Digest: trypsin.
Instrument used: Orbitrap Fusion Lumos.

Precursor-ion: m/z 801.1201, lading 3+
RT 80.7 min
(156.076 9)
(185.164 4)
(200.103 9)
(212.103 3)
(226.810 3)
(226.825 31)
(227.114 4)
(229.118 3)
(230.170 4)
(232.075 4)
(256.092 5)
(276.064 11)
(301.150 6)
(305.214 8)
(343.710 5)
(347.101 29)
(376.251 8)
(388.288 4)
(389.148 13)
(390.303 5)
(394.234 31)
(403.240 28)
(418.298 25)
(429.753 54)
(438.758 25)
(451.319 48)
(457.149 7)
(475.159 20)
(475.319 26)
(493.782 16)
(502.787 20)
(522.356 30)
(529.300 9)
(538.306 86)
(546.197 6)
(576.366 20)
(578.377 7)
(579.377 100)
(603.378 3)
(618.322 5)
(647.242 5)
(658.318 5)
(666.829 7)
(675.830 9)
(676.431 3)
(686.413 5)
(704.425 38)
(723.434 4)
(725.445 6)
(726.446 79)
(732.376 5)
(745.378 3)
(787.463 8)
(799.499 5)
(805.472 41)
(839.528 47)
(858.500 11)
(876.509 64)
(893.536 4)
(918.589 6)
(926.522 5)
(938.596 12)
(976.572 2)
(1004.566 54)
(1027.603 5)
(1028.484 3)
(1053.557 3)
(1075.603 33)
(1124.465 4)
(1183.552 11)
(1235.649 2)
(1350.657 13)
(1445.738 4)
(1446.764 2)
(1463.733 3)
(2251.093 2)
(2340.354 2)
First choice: (tmtpro)-AVTQTAQAC(cam)DLVIFGAK(tmtpro) (prob. 99%)
Modified residues: a TMTpro tag on the N-terminus, carbamidomethylation on C9 and a TMTpro tag on K17
Formula: C94[13C]14H179N23[15N]4O31S
Calculated mass: 2400.3332 Da
Mass error: +2.2 ppm
Explained intensity: 60%
Cleavages seen: 15 of 16
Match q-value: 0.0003
Precursor neutral mass: 2400.338 Da
Assignments: 200.103 -> int AQ, 229.118 -> int DL, 232.075 -> int AC(cam), 276.064 -> int C(cam)D, 301.150 -> int QTA, 305.214 -> intact tag, 347.101 -> int AC(cam)D, 376.251 -> b1, 389.148 -> int C(cam)DL, 451.319 -> y1, 475.159 -> int QAC(cam)D, 475.319 -> b2, 522.356 -> y2, 576.366 -> b3, 579.377 -> y3, 676.431 -> a4, 686.413 -> b4-H2O, 704.425 -> b4, 726.446 -> y4, 787.463 -> b5-H2O, 805.472 -> b5, 839.528 -> y5, 858.500 -> b6-H2O, 876.509 -> b6, 938.596 -> y6, 976.572 -> a7, 1004.566 -> b7, 1075.603 -> b8, 1350.657 -> b10, 1445.738 -> b11-H2O, 1463.733 -> b11